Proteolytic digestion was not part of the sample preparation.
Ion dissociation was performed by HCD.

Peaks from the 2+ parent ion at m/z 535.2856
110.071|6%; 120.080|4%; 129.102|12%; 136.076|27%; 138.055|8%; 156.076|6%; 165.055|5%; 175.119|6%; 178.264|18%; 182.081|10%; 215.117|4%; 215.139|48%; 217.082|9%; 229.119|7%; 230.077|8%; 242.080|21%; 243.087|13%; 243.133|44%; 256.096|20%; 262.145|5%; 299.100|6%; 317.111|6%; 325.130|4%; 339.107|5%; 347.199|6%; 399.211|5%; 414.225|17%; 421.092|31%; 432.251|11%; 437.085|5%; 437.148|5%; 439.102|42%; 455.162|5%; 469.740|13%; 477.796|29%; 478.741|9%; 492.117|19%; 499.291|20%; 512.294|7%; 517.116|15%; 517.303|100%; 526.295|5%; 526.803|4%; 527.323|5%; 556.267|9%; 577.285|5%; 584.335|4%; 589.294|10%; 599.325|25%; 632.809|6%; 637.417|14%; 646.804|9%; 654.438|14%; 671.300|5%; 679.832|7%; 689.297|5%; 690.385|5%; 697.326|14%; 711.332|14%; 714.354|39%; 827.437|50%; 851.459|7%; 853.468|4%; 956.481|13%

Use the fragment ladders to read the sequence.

The precursor m/z of 535.2856 at charge 2+ translates to a neutral mass of 1068.557 Da.

Start at 19.018 (water plus a proton) and follow the y series from the C-terminus:
y1 156.076: +137.058 = H
y3 399.211: +243.135 = possibly D + K, or R + S (order not shown)
y4 512.294: +113.083 = L/I
y5 599.325: +87.031 = S
y6 714.354: +115.029 = D
y7 827.437: +113.083 = L/I
y8 956.481: +129.044 = E
Last y ion to MH+: 113.08 = L/I

Putting the steps together: LELDSL{243.135}H. This is not a full sequence. Mass does not tell L from I, so L stands for either.

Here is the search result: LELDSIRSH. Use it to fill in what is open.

- RS: calculated 243.133, observed 243.135
Total: 1068.556 Da calculated, 1068.557 Da from the precursor.

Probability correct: 99%
Peak assignments: 827.437 [y7], 215.139 [a2], 243.133 [b2], 714.354 [y6], 599.325 [y5], 414.225 [y7^2], 697.326 [y6-NH3], 469.740 [y8-H2O^2], 956.481 [y8], 478.741 [y8^2], 512.294 [y4], 156.076 [y1], 110.071 [imm. H], 399.211 [y3]